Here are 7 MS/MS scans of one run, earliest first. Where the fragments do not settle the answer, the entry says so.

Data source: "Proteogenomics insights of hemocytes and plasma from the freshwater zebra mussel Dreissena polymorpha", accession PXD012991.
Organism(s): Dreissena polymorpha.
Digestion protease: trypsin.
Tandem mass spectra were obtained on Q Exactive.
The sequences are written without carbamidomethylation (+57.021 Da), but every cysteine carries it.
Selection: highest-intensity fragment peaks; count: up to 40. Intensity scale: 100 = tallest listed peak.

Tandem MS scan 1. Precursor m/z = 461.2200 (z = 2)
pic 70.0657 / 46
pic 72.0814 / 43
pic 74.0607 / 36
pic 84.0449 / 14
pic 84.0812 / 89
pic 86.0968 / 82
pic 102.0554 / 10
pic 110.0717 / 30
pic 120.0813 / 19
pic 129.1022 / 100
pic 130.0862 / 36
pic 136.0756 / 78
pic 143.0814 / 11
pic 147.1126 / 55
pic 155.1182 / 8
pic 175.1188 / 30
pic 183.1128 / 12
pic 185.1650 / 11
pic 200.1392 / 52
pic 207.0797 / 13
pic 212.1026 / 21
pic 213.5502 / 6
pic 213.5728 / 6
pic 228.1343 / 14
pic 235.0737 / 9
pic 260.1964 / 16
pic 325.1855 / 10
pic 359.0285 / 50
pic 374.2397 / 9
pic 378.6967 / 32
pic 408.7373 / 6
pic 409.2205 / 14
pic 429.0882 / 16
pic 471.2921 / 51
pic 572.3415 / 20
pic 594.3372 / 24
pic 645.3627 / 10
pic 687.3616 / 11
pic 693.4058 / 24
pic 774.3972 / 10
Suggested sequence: M[Oxidation]SDTPNLK
Conf.: 0.99
Interpreted peaks: {"y1-H2O": 129.1022, "imm(K-NH3)": 84.0812, "imm(L/I)": 86.0968, "y1": 147.1126, "y4": 471.2921, "imm(P)": 70.0657, "y1-NH3": 130.0862, "imm(T)": 74.0607, "y7-H2O 2+": 378.6967, "y5": 572.3415, "y2": 260.1964, "a2": 207.0797, "y6": 687.3616, "internal-PNL": 325.1855, "y7": 774.3972, "y3": 374.2397, "b2": 235.0737}

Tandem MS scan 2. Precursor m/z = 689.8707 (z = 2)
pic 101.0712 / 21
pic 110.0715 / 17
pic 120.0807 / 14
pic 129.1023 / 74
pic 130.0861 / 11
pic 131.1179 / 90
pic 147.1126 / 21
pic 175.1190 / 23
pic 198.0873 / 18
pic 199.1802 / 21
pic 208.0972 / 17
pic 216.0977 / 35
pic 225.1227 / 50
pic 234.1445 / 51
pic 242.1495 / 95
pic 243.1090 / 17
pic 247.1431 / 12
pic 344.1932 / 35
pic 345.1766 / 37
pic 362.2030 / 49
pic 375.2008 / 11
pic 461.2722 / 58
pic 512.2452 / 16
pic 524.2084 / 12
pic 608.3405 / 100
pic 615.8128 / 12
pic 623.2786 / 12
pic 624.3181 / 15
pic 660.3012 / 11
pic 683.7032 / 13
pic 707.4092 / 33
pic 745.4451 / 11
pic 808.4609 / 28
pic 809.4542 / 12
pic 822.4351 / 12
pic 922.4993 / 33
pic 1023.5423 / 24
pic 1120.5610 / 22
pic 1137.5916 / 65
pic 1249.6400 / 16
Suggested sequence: no reliable match

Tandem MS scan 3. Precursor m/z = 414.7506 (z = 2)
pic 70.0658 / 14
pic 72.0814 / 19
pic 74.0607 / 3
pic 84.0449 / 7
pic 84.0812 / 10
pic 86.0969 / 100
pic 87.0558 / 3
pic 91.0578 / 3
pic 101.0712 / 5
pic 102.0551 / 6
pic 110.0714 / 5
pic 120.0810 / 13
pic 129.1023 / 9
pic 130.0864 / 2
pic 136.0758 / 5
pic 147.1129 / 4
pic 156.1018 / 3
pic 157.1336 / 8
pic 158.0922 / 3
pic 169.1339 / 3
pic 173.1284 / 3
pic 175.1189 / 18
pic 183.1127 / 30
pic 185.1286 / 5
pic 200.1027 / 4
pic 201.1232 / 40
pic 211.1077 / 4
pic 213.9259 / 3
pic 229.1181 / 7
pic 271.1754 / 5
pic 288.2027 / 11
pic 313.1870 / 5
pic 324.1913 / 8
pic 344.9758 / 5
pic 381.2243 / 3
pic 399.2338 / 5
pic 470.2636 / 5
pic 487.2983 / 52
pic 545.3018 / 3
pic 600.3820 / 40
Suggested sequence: LDLQALR
Conf.: 0.70
Interpreted peaks: {"imm(L/I)": 86.0969, "y4": 487.2983, "a2": 201.1232, "y5": 600.3820, "y1": 175.1189, "y2": 288.2027, "internal-AL-CO": 157.1336, "b3-H2O": 324.1913, "b2": 229.1181, "imm(Q-NH3)": 84.0449, "imm(Q)": 101.0712, "y2-NH3": 271.1754, "internal-AL": 185.1286, "internal-LQA": 313.1870, "b4": 470.2636, "b2-H2O": 211.1077, "internal-QA": 200.1027, "y1-NH3": 158.0922}

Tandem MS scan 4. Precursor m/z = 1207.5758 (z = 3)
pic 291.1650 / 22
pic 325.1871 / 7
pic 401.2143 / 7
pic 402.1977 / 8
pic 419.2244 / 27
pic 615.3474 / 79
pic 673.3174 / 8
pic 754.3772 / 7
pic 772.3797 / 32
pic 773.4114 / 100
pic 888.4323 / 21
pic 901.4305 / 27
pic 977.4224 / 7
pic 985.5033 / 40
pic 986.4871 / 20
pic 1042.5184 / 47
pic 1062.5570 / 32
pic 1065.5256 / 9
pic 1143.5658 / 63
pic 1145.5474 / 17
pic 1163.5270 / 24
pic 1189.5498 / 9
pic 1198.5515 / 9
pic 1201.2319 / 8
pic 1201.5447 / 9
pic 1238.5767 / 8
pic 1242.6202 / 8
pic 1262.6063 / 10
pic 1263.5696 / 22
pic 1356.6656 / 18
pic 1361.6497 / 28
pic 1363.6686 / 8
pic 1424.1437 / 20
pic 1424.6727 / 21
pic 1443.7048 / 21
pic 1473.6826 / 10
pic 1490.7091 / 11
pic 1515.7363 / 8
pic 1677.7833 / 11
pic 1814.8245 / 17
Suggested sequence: not identified

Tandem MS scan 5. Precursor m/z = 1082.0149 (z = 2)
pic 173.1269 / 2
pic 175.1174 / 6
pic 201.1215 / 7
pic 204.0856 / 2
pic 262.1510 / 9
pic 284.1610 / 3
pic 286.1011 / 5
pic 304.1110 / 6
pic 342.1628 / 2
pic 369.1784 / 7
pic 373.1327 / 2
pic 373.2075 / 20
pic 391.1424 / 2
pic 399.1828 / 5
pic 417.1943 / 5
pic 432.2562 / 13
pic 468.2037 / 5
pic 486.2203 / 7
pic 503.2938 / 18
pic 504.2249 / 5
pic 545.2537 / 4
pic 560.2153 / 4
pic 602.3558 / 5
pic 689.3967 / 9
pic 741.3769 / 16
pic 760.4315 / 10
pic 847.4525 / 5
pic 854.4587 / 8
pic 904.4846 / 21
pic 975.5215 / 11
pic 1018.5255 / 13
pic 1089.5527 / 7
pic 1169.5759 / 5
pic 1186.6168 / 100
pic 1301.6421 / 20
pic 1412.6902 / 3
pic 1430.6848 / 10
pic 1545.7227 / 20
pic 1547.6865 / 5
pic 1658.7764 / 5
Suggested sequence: no peptide assigned

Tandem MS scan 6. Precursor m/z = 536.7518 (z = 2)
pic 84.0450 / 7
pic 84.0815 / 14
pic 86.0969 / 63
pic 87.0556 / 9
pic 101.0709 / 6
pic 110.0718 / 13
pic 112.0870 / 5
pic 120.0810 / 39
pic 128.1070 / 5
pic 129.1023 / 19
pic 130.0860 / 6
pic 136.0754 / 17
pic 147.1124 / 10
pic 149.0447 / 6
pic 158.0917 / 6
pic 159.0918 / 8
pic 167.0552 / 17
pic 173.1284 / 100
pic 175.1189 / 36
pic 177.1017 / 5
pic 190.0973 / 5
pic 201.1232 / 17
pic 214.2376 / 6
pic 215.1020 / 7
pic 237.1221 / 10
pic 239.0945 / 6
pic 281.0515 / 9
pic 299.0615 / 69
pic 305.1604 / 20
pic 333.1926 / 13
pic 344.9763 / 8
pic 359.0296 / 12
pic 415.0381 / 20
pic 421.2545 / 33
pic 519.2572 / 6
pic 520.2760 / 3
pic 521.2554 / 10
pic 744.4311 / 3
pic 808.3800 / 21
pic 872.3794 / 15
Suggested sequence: TVGFM[Oxidation]GMWK
Conf.: 0.40
Runners-up: SLGFM[Oxidation]GMWK, probability 0.30
More than one sequence is compatible with the scan.
Interpreted peaks under the best match: {"a2": 173.1284, "imm(F)": 120.0810, "y7-CH4SO": 808.3800, "y1-H2O": 129.1023, "b2": 201.1232, "y7": 872.3794, "imm(K-NH3)": 84.0815, "y2": 333.1926, "y4": 521.2554, "y1": 147.1124, "imm(W)": 159.0918, "y1-NH3": 130.0860}

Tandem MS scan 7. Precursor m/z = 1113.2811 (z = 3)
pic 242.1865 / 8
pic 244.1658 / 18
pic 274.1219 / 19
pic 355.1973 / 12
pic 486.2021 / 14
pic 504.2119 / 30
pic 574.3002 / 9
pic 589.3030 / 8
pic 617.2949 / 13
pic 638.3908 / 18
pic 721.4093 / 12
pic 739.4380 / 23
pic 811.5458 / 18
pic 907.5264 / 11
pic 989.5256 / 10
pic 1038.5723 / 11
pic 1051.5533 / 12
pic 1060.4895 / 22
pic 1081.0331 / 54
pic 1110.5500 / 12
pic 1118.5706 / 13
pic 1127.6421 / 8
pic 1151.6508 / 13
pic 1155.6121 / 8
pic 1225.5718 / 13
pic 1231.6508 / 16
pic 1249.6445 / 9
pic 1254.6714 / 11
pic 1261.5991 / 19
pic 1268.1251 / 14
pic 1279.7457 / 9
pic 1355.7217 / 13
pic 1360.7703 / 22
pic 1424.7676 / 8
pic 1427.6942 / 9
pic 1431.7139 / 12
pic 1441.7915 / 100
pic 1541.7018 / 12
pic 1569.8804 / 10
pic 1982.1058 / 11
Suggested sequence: LCTEIPEKLGLTPAMLKPLIENDTLESAIK
Conf.: 0.60
Interpreted peaks: {"b4": 504.2119, "b2": 274.1219, "b4-H2O": 486.2021, "b12": 1355.7217, "b5": 617.2949, "b11": 1254.6714, "a5": 589.3030, "y13-H2O": 1424.7676, "y2-H2O": 242.1865}